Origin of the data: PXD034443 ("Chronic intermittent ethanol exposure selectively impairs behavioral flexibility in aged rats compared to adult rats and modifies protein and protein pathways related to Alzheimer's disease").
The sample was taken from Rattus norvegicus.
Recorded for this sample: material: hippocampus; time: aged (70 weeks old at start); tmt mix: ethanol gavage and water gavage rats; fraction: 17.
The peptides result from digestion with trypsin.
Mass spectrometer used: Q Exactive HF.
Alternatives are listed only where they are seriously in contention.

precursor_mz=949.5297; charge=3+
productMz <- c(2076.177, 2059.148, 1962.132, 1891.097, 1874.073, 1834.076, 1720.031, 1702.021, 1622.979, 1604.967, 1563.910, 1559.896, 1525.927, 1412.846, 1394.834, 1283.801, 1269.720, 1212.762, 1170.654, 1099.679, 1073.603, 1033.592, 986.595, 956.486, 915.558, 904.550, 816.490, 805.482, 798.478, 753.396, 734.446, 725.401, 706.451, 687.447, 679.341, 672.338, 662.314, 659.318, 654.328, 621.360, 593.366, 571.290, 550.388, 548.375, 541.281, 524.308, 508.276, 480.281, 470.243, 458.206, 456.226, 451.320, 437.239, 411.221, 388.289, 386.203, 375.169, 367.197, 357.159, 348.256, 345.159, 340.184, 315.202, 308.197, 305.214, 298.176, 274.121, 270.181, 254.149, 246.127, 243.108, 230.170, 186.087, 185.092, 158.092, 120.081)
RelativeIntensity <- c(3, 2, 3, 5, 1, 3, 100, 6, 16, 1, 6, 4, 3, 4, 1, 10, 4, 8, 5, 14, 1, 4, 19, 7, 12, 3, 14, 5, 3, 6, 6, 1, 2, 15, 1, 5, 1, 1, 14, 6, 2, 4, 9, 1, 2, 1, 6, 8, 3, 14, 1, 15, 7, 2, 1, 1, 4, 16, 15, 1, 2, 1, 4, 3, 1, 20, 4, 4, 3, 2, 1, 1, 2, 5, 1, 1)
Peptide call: (ac)-AALC(cam)LTVNAGNPPLEALLAVEHVK(tmtpro) - very strong, 99%
Formula: C121[13C]7H213N31[15N]2O37S | Theoretical neutral mass: 2845.5696 Da | Error: -0.8 ppm | Matched intensity: 82% | Bonds covered: 22 of 23 | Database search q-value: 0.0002
Fragment ions: 158.09 is internal NA-CO, 185.09 is b2, 186.09 is internal NA, 243.11 is internal NAG, 246.13 is internal LC(cam)-CO, 270.18 is a3, 274.12 is internal LC(cam), 298.18 is b3, 305.21 is tag ion, 308.20 is internal PPL, 340.18 is internal PLE, 345.16 is internal ALC(cam), 357.16 is internal C(cam)LT-H2O, 375.17 is internal C(cam)LT, 386.20 is internal TVNA, 411.22 is internal PLEA, 437.24 is internal PPLE, 451.32 is y1, 458.21 is b4, 508.28 is internal PPLEA, 524.31 is internal PLEAL, 550.39 is y2, 571.29 is b5, 621.36 is internal PPLEAL, 654.33 is b6-H2O, 672.34 is b6, 687.45 is y3, 753.40 is b7-H2O, 798.48 is y4-H2O, 816.49 is y4, 915.56 is y5, 956.49 is b9, 986.60 is y6, 1099.68 is y7, 1212.76 is y8, 1283.80 is y9, 1394.83 is y10-H2O, 1412.85 is y10, 1525.93 is y11, 1604.97 is y12-H2O, 1622.98 is y12, 1702.02 is y13-H2O, 1720.03 is y13, 1834.08 is y14, 1874.07 is y15-NH3, 1891.10 is y15, 1962.13 is y16, 2059.15 is y17-NH3, 2076.18 is y17